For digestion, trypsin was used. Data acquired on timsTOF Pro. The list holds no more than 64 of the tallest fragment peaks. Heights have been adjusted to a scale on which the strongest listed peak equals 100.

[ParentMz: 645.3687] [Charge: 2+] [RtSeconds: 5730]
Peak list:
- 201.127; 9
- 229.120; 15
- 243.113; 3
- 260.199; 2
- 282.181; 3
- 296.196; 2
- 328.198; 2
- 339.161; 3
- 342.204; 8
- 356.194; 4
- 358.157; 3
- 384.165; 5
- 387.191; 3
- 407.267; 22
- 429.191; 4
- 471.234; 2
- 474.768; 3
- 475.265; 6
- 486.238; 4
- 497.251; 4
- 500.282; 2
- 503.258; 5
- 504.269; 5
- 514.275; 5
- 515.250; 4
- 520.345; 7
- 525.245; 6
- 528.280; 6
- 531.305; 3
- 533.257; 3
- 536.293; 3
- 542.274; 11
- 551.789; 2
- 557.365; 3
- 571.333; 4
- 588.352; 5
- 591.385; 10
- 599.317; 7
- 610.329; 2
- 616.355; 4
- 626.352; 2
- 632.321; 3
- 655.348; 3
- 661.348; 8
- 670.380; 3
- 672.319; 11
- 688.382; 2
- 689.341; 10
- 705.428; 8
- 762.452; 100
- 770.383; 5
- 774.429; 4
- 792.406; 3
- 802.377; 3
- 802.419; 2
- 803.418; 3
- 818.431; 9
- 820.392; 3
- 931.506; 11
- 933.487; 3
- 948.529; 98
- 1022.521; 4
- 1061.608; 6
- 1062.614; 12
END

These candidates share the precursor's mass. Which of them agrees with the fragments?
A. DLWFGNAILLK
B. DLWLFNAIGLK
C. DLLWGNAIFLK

Option C.

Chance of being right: 99%
Peak identities: 260.199 = y2; 407.267 = y3; 520.345 = y4; 591.385 = y5; 296.196 = y5^2+; 705.428 = y6; 762.452 = y7; 948.529 = y8; 474.768 = y8^2+; 1061.608 = y9; 531.305 = y9^2+; 229.120 = b2; 342.204 = b3; 528.280 = b4; 770.383 = b7; 931.506 = y8-17; 201.127 = a2; 356.194 = int(GNAI); 471.234 = int(LWGN)